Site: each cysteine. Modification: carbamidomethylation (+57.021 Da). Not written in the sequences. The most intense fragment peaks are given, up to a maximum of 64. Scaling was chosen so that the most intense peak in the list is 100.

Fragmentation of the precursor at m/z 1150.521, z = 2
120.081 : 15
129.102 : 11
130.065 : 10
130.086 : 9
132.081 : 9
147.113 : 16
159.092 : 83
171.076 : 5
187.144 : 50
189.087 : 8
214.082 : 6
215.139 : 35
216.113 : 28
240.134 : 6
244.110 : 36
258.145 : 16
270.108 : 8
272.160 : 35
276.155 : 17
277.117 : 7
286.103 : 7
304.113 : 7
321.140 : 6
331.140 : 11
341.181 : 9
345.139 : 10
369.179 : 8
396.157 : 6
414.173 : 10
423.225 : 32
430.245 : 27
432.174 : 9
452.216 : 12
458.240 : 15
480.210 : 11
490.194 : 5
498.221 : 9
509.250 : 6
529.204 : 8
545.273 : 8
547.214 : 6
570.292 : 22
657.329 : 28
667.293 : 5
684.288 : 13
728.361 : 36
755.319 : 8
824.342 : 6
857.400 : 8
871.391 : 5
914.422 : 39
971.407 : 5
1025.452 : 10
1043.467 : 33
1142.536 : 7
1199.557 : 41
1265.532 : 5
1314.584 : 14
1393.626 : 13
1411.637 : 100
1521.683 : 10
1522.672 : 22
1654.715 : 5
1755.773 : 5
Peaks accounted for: 120.08 is Imm-F; 129.10 is y_1-H2O; 130.09 is y_1-NH3; 147.11 is y_1; 159.09 is Imm-W; 171.08 is internal ST-H2O; 187.14 is a_2; 189.09 is internal ST; 215.14 is b_2; 216.11 is internal GW-CO; 244.11 is internal GW; 258.15 is y_2-H2O; 270.11 is internal PDG; 272.16 is b_3; 276.16 is y_2; 277.12 is internal FE; 286.10 is internal STD-H2O; 304.11 is internal STD; 331.14 is internal GWS; 345.14 is internal TDQ; 369.18 is internal PDGV; 423.23 is y_3; 430.25 is a_4; 432.17 is internal STDQ; 458.24 is b_4; 490.19 is internal WSTD; 498.22 is internal PDGVE; 545.27 is b_5; 570.29 is y_4; 657.33 is y_5; 728.36 is y_6; 857.40 is y_7; 871.39 is b_8-H2O; 914.42 is y_8; 1025.45 is y_9-H2O; 1043.47 is y_9; 1142.54 is y_10; 1199.56 is y_11; 1314.58 is y_12; 1393.63 is y_13-H2O; 1411.64 is y_13; 1521.68 is y_14-H2O; 1522.67 is y_14-NH3; 1654.72 is y_15; 1755.77 is y_16
Candidates:
1) TLGWSTDQPDGVEGEASFFEK [0.99]
Mods: none
Calculated mass: 2299.0281 Da
Explained intensity: 86%
Cleavages seen: 18 of 20
Neutral mass: 2299.027 Da

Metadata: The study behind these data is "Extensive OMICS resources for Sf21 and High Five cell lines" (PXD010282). Organisms in this study: Spodoptera frugiperda and Trichoplusia ni. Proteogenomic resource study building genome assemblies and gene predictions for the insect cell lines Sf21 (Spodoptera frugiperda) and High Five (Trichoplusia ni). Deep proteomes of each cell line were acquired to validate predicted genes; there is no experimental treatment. The sample: strain: Sf21; material: cells; extract: tryptic peptides, high pH reversed-phase prefractionated; method: MaxQuant Andromeda peak list, HCD FTMS. The enzyme used for digestion was trypsin. Charge deconvolution was applied to those fragments whose charge was readable.